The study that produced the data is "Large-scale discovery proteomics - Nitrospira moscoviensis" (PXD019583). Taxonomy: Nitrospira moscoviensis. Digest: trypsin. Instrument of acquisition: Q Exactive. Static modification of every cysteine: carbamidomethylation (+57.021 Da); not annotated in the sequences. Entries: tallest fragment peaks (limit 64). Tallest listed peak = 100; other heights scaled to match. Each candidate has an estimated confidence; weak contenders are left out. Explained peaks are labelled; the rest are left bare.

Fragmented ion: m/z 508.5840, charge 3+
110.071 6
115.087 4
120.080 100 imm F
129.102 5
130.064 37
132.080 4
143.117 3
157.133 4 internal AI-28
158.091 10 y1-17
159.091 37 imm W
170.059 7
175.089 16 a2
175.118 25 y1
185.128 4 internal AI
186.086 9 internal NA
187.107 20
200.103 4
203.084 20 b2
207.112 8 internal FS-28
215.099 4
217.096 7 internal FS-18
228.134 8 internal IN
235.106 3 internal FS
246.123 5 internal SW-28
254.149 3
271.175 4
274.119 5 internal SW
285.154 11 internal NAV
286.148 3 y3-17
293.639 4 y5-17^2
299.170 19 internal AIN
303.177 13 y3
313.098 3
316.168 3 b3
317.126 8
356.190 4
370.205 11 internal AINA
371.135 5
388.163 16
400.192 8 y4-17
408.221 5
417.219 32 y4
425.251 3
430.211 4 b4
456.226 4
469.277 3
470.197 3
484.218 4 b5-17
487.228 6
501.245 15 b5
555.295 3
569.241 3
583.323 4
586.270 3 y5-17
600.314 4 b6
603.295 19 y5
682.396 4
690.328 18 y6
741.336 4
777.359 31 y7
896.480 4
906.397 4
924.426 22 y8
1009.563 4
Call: MAINAVFSSWNGAR, probability 0.99
Mods: none; Intensity explained: 72%; Bond coverage: 11 of 13